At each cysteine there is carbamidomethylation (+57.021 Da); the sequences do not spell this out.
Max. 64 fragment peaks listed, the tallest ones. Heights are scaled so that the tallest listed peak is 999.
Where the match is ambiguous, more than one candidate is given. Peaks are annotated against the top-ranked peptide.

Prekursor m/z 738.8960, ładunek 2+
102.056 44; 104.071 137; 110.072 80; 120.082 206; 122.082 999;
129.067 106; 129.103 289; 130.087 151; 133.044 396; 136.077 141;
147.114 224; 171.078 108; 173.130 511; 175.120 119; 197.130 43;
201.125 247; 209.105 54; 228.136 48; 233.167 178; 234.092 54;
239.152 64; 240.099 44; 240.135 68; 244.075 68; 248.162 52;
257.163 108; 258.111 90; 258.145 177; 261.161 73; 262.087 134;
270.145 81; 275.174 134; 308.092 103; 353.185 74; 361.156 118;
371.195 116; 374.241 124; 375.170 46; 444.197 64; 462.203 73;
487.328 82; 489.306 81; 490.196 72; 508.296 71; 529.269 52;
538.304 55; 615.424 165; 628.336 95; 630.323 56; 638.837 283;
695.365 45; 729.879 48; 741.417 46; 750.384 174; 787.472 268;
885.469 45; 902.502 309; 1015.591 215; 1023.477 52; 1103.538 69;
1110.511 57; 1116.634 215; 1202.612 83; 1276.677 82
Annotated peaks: y1 +K at 147.114 | y2 +Q at 275.174 | y3 +V at 374.241 | y4 +L at 487.328 | y5 +K at 615.424 | y7 +GD at 787.472 | y8 +D at 902.502 | y9 +L at 1015.591 | y9++ at 508.296 | y10 +T at 1116.634 | y11 +C at 1276.677 | y11++ at 638.837 | b2 +SL at 201.125 | b3 +C at 361.156 | b4 +T at 462.203 | b10 at 1103.538 | b11 +V at 1202.612 | y1-H2O at 129.103 | y1-NH3 at 130.087 | y2-H2O at 257.163 | y2-NH3 at 258.145 | y8-NH3 at 885.469 | y11-NH3++ at 630.323 | b4-H2O at 444.197 | a2 at 173.130 | internal-VQ at 228.136 | internal-CT-CO at 234.092 | internal-CT-H2O at 244.075 | internal-CT at 262.087 | internal-LCT at 375.170 | internal-CTLD at 490.196 | immonium C(cam) at 133.044
Call: SLCTLDGDKLVQK
Confidence: 0.99
Mods: only the fixed ones
Elemental formula: C62H109N17O22S
Theoretical neutral mass: 1475.7654 Da
Precursor mass error: +8.2 ppm
Share of listed intensity explained: 57%
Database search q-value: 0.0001
Observed mass: 1475.777 Da
Residues the ladder does not order: S1-L2, G7-D8

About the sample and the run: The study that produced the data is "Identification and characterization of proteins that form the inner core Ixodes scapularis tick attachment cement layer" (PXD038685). The study covers Ixodes scapularis and Oryctolagus cuniculus. Sample details: extract: urea protein extract, trypsin digest. Digested with trypsin. MS used: Q Exactive HF.